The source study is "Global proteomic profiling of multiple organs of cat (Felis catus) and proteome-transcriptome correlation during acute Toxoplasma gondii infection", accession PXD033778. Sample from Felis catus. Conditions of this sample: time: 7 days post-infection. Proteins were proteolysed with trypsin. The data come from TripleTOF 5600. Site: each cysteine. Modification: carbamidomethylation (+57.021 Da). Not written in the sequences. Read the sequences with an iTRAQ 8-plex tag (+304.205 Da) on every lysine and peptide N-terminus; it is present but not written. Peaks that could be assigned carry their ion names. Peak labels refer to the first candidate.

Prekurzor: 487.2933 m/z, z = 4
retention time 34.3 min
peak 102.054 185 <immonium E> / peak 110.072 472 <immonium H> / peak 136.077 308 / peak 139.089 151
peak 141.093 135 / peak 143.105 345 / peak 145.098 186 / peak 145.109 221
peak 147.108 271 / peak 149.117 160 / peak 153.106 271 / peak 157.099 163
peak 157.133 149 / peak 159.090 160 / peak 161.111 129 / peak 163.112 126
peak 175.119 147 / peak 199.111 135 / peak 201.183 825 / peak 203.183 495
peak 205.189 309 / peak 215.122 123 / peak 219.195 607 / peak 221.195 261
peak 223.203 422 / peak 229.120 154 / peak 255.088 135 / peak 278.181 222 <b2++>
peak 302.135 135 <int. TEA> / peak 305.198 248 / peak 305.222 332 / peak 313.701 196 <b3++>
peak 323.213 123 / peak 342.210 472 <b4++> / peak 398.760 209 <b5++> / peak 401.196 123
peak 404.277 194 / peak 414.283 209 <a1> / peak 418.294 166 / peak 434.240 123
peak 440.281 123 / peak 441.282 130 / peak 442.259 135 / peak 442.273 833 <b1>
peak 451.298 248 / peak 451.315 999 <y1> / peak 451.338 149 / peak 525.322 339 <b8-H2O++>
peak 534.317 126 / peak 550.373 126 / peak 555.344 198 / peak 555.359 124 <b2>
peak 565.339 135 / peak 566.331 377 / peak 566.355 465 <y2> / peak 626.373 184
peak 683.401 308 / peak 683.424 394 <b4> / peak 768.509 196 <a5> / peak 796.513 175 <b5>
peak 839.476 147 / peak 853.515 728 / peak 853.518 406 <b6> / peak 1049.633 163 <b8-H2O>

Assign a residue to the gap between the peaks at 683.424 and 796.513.
Peak-to-peak difference 113.089; matches leucine or isoleucine (L/I), residue mass 113.084.

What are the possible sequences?
HLAGLGLTEAIDK 0.99